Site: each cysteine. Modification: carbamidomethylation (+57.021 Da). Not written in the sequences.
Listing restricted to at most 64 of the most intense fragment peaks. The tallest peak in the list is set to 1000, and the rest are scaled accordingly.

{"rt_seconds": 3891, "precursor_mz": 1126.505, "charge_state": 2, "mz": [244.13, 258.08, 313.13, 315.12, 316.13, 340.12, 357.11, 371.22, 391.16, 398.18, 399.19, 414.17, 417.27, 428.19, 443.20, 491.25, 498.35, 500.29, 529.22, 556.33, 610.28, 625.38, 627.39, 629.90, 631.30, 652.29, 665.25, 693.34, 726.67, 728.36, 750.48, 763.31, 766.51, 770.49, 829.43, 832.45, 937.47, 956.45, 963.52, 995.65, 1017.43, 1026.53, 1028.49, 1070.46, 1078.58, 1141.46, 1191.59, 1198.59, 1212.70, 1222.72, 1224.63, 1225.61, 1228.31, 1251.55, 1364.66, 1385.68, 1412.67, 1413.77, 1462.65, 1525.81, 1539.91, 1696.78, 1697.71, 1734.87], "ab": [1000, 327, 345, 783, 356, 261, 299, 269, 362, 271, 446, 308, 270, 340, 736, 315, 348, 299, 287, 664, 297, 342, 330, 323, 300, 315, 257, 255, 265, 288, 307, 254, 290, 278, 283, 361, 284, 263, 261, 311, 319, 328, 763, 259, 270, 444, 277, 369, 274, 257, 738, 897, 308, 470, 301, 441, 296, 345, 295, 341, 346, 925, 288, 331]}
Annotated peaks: 315.12 b3, 398.18 b4-H2O, 399.19 b4-NH3, 417.27 y4-NH3, 693.34 b6-NH3, 937.47 b9-H2O, 1070.46 b10, 1462.65 b13
Proposed peptides:
* NSLTFFMGGDNFMVVASDDGK, probability 60%
Precursor neutral mass: 2250.995 Da

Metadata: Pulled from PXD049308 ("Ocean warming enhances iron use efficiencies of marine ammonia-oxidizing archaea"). The analysed material came from Nitrosopumilus maritimus SCM1. Experimental condition: strain: SCM1; material: whole cells; medium: trace metal clean medium with 1 mM ammonia. The proteins underwent trypsin digestion. MS used: Orbitrap Fusion. Fragment tolerance: 0.5 m/z.